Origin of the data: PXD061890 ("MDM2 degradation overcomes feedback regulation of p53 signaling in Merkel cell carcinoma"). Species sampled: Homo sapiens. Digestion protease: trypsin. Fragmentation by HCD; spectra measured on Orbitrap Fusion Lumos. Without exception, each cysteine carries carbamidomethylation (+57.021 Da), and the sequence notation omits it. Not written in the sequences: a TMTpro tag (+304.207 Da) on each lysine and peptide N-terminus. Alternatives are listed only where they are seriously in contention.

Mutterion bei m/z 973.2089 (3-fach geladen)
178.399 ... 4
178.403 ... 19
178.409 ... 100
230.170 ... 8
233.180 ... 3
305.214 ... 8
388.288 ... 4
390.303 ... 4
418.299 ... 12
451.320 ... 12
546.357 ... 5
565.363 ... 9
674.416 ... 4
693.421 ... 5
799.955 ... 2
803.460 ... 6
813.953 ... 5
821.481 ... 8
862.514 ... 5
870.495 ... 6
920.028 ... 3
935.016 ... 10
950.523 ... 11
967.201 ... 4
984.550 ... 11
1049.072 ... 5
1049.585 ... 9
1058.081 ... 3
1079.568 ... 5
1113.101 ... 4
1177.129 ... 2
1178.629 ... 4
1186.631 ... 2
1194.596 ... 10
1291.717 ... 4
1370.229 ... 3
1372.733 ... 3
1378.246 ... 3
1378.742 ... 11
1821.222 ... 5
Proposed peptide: LQQEFEDKLEVEQQNK (99%)
Modifications: only the fixed ones; Chemical formula: C110[13C]21H212N26[15N]6O41; Precursor mass error: +1.2 ppm; Matched intensity: 52%; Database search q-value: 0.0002; Species: Homo sapiens; Precursor neutral mass: 2916.605 Da
Ion assignments: 451.320 -> y1, 565.363 -> y2, 693.421 -> y3, 821.481 -> y4, 1049.585 -> y6, 1178.629 -> y7, 1291.717 -> y8, 862.514 -> y9 2+, 920.028 -> y10 2+, 1058.081 -> y12 2+, 1186.631 -> y14 2+, 418.299 -> b1, 546.357 -> b2, 674.416 -> b3, 803.460 -> b4, 950.523 -> b5, 1079.568 -> b6, 1194.596 -> b7, 813.953 -> b8 2+, 870.495 -> b9 2+, 935.016 -> b10 2+, 984.550 -> b11 2+, 1049.072 -> b12 2+, 1113.101 -> b13 2+, 1177.129 -> b14 2+, 390.303 -> a1, 967.201 -> precursor-H2O 3+, 305.214 -> intact tag